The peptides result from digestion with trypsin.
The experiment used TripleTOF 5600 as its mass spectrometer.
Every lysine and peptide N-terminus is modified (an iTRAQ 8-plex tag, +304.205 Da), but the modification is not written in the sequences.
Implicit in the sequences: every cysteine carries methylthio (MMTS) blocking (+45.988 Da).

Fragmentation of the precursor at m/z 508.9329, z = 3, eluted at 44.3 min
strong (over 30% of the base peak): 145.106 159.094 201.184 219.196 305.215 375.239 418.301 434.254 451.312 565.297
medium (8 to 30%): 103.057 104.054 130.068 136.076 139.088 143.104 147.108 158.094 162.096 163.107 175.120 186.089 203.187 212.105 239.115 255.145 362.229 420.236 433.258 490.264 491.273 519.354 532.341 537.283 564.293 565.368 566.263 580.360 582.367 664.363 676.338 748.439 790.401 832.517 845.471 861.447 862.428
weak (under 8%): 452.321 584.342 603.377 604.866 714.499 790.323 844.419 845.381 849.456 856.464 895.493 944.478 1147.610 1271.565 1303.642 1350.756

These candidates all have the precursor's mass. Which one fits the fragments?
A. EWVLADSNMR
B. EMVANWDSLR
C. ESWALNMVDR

EMVANWDSLR (B).

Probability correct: 0.99
Explained peaks:
| m/z | ion |
|---|---|
| 175.120 | y1 |
| 375.239 | y3 |
| 490.264 | y4 |
| 676.338 | y5 |
| 434.254 | b1 |
| 565.297 | b2 |
| 664.363 | b3 |
| 849.456 | b5 |
| 158.094 | y1-NH3 |
| 104.054 | M immonium |
| 159.094 | W immonium |
| 305.215 | intact tag |